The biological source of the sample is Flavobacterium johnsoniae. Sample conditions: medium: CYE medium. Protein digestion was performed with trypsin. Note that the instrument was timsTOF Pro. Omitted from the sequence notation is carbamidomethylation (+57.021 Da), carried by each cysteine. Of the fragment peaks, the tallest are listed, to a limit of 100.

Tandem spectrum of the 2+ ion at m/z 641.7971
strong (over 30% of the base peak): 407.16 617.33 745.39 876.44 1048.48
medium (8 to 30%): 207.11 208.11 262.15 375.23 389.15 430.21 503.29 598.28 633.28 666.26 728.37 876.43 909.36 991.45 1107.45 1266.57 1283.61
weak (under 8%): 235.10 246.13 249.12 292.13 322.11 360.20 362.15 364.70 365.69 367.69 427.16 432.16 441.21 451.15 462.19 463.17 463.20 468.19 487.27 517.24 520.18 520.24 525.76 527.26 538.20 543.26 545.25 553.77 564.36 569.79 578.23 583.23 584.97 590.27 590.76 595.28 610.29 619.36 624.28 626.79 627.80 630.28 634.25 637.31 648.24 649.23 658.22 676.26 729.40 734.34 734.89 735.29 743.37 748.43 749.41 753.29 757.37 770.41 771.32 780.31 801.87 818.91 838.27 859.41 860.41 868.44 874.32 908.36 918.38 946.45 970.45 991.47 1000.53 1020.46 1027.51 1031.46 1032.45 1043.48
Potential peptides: no confident match
Precursor neutral mass: 1281.580 Da